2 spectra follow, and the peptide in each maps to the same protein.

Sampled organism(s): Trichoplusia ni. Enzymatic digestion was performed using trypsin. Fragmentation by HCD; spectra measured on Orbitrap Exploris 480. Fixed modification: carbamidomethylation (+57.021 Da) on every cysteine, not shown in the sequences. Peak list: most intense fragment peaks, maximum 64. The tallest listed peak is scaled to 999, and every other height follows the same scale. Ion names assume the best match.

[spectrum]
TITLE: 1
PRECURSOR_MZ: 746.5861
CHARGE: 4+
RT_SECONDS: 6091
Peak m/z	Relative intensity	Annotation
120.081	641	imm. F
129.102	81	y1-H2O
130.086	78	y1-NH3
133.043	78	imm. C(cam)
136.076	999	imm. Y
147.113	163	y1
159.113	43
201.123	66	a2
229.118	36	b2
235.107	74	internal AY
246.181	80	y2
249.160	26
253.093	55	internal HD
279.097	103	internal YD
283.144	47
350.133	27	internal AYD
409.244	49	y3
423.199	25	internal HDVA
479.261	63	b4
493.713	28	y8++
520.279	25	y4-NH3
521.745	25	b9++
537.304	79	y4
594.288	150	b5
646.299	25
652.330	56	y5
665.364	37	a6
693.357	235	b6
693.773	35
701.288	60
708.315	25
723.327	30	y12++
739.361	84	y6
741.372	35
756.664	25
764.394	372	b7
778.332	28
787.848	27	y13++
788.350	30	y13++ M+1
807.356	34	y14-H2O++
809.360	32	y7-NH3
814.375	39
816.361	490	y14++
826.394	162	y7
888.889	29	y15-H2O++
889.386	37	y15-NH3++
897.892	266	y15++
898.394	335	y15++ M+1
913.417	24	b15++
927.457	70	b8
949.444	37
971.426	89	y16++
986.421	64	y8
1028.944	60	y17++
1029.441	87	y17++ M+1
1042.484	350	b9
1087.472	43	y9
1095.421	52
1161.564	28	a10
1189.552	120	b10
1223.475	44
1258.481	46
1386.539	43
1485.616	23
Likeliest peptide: DLIHDVAYDFYGERMATCSSDQYVK - high, 99%

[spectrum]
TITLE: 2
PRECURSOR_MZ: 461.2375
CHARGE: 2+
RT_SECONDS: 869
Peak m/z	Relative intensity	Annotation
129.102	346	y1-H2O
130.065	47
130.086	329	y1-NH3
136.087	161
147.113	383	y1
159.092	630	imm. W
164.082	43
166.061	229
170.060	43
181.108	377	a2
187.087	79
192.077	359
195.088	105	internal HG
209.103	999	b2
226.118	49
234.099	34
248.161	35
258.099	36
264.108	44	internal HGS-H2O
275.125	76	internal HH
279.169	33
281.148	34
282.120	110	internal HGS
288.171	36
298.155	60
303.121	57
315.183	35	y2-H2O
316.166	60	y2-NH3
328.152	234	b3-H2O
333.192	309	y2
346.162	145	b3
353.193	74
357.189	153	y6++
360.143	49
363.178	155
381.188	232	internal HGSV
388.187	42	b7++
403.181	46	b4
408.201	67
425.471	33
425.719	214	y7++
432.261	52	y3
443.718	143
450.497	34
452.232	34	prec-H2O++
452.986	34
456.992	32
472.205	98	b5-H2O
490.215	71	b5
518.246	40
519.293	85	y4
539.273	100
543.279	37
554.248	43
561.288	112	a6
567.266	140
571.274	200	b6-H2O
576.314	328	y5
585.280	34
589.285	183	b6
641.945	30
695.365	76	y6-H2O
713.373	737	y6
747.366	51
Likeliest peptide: AHHGSVWK - high, 99%

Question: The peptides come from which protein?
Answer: Nucleoporin SEH1 (LOC113505304, A0A7E5WSG7).

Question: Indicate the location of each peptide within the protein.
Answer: DLIHDVAYDFYGERMATCSSDQYVK (21-45), AHHGSVWK (63-70).

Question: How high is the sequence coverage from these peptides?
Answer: Coverage 9% (33/377 residues).